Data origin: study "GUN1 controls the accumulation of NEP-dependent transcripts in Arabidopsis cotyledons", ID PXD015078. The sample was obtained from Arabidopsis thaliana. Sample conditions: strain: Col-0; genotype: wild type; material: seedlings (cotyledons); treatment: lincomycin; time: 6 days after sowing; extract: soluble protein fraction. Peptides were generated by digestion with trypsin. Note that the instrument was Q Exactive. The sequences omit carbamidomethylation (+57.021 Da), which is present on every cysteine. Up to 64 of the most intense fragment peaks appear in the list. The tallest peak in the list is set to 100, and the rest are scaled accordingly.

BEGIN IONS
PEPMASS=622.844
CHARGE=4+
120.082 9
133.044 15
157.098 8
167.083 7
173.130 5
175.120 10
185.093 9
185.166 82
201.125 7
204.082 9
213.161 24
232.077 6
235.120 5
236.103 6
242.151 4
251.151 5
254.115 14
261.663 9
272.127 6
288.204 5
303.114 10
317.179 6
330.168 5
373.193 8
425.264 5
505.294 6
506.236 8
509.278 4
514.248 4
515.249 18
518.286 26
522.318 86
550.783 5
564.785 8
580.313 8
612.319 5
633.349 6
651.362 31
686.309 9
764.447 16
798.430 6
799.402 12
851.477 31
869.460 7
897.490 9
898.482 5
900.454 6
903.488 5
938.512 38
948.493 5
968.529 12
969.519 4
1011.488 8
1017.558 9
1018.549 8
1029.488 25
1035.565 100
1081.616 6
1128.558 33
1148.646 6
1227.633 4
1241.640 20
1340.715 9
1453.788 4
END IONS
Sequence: LVCAAFVHLTEVLPSSIEPHLR, 99%
PTMs: only the fixed ones | Backbone bonds with an ion: 13 of 21 | Precursor neutral mass: 2487.347 Da | Order taken from the database: L1-V2, A4-E11
Fragment assignments: 120.082 -> imm(F) | 133.044 -> imm(C(cam)) | 157.098 -> int. PS-CO | 167.083 -> int. PS-H2O | 173.130 -> int. SI-CO | 175.120 -> y1 | 185.093 -> int. PS | 185.166 -> a2 | 201.125 -> int. SI | 204.082 -> int. CA-CO | 213.161 -> b2 | 232.077 -> int. CA | 235.120 -> int. PH | 251.151 -> int. HL | 254.115 -> int. PSS-H2O | 261.663 -> y4^2 | 272.127 -> int. PSS | 288.204 -> y2 | 303.114 -> int. CAA | 317.179 -> y5-H2O^2 | 330.168 -> int. TEV | 373.193 -> b3 | 425.264 -> y3 | 505.294 -> y4-NH3 | 509.278 -> y9-H2O^2 | 518.286 -> y9^2 | 522.318 -> y4 | 612.319 -> b11-H2O^2 | 633.349 -> y5-H2O | 651.362 -> y5 | 764.447 -> y6 | 851.477 -> y7 | 938.512 -> y8 | 1017.558 -> y9-H2O | 1035.565 -> y9 | 1148.646 -> y10 | 1241.640 -> b11 | 1340.715 -> b12 | 1453.788 -> b13